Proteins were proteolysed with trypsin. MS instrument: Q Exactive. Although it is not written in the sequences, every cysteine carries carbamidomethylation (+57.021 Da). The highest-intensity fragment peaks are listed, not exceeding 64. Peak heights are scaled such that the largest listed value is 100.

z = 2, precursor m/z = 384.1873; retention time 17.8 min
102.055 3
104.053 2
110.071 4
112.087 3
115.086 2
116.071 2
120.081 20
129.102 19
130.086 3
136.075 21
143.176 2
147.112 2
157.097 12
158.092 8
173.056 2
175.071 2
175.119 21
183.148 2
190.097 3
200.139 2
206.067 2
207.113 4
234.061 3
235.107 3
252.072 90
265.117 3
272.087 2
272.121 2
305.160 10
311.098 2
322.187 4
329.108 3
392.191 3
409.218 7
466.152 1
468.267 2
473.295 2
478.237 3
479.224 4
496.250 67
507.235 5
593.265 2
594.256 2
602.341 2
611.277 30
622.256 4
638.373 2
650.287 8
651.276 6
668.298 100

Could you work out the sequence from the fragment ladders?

With a charge of 2+, the precursor at m/z 384.1873 amounts to 766.360 Da as a neutral molecule.

The y-ion series, read from the C-terminus, with a start of 19.018 (water plus a proton):
y1 175.119: +156.101 = R
y2 322.187: +147.068 = F
y3 409.218: +87.031 = S
y4 496.250: +87.032 = S
y5 611.277: +115.027 = D
y6 668.298: +57.021 = G
What is left from the last y ion to MH+: 99.07 = V

b fragments, read from the N-terminus, starting with one proton (1.007):
b? 157.097: +156.090 = a gap (could be R, or G + V, in either order)
b? 272.121: +115.024 = D

Calculated mass 766.361 Da; matched peptide VGDSSFR.

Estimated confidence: 99%
Interpreted peaks: R-NH3 immonium at 112.09 | F immonium at 120.08 | a2 at 129.10 | b2 at 157.10 | y1-NH3 at 158.09 | int GD at 173.06 | int SS at 175.07 | y1 at 175.12 | int SF-CO at 207.11 | int SF at 235.11 | b3 at 272.12 | y2-NH3 at 305.16 | y2 at 322.19 | y3-NH3 at 392.19 | y3 at 409.22 | y4-H2O at 478.24 | y4-NH3 at 479.22 | y4 at 496.25 | y5-NH3 at 594.26 | y5 at 611.28 | y6-H2O at 650.29 | y6-NH3 at 651.28 | y6 at 668.30